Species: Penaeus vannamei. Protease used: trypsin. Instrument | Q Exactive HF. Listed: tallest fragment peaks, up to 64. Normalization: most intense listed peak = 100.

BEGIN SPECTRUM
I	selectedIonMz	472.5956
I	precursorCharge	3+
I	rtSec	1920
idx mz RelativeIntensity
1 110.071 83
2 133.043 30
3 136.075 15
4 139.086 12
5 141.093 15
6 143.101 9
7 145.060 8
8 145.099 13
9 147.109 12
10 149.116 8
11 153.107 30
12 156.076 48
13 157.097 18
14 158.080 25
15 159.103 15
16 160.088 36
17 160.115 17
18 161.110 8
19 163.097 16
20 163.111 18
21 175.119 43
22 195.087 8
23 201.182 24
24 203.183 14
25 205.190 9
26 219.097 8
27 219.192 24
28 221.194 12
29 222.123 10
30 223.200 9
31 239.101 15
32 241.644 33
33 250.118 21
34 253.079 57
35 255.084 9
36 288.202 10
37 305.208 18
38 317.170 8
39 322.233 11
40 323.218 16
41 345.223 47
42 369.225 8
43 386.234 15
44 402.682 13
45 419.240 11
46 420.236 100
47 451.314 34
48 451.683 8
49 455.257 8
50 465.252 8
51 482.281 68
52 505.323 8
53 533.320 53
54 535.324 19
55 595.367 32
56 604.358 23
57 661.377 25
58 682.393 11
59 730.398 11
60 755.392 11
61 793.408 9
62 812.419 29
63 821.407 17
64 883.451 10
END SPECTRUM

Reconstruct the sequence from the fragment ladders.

The precursor at m/z 472.5956 with charge 3+ has a neutral mass of 1414.765 Da.

Here is the y series, read from the C-terminus and starting from water plus a proton (19.018):
y1 175.119: +156.101 = R
y2 288.202: +113.083 = L/I
y3 345.223: +57.021 = G
y4 482.281: +137.058 = H
y5 595.367: +113.086 = L/I
y6 755.392: +160.025 = C(+57.02)
y7 812.419: +57.027 = G
y8 883.451: +71.032 = A
From the last y ion to the intact peptide (MH+): 532.32 = a gap that could be D + L/I, or E + V, after taking off the terminal +304.21

b series, reading in from the N-terminus, initial value a proton (1.007):
b1 420.236: +419.229 = D with the terminal +304.21
b2 533.320: +113.084 = L/I
b3 604.358: +71.038 = A
b4 661.377: +57.019 = G
b5 821.407: +160.030 = C(+57.02)

(+304.21)-DLAGC(+57.02)IHGIR matches; calculated mass 1414.766 Da. The steps do not tell L from I, so the letters chosen there are not shown by the ladders.

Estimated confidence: high, 99%
Peak annotations: Imm-H at 110.071, Imm-C(cam) at 133.043, y1 at 175.119, int HG at 195.087, y4²⁺ at 241.644, y2 at 288.202, y3 at 345.223, b1 at 420.236, y4-NH3 at 465.252, y4 at 482.281, a2 at 505.323, b2 at 533.320, y5 at 595.367, b3 at 604.358, b4 at 661.377, y6 at 755.392, y7 at 812.419, b5 at 821.407, y8 at 883.451